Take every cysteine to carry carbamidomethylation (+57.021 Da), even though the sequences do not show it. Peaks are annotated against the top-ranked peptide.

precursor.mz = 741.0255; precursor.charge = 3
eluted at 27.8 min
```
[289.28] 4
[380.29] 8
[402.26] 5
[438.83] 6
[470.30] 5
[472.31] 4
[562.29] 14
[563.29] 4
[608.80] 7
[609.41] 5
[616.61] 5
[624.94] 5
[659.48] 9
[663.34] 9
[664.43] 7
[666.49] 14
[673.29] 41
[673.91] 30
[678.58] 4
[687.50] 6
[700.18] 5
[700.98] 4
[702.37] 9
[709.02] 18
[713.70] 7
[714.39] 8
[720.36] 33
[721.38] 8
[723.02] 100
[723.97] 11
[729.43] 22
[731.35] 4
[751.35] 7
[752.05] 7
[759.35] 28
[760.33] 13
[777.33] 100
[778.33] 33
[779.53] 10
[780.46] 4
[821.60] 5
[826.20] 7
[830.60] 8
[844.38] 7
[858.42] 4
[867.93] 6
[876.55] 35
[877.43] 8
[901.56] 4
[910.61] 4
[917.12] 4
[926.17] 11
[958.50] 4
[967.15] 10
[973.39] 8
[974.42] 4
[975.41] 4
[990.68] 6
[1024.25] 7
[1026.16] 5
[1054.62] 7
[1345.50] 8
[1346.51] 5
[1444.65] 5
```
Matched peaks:
289.28 y2+ +NR
402.26 y3+ +L
562.29 y4+ +C
663.34 y5+ +T
720.36 y6+ +G
777.33 y7+ +G
438.83 y8++ +V
624.94 y11++ +KDE
926.17 y16++
990.68 y17++ +E
1026.16 y18++ +A
1054.62 y19++ +G
470.30 b5+
731.35 b7+ +TC
844.38 b8+ +I
973.39 b9+ +E
608.80 b11++ +KD
1345.50 b12+ +E
673.29 b12++
1444.65 b13+ +V
723.02 b13++
751.35 b14++ +G
830.60 b16++ +GT
910.61 b17++ +C
967.15 b18++ +L
702.37 y6-H2O+
759.35 y7-H2O+
858.42 y8-H2O+
901.56 b17-H2O++
876.55 y15++ or y8+
563.29 y4+ iso1
721.38 y6+ iso1
778.33 y7+ iso1
974.42 b9+ iso1
1346.51 b12+ iso1
Candidate: LGAEVTCIEKDEVGGTCLNR
Posterior probability: 0.99
Mods: only the fixed ones
Molecular formula: C90H153N27O34S2
Explained intensity: 69%
Bonds covered: 16 of 19
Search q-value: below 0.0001
Observed mass: 2220.055 Da
Order taken from the database: T6-C7, K10-D11, N19-R20

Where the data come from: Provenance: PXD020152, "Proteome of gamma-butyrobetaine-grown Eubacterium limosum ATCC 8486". Source species: Eubacterium limosum. Recorded for this sample: strain: ATCC 8486; genome: CP019962.1; material: cells; treatment: gamma-butyrobetaine as growth substrate; dose: 50 mM; medium: defined anaerobic low salt medium. Enzyme: trypsin. Spectrometer: Orbitrap Fusion. MS2 resolution: low (0.5 m/z tolerance).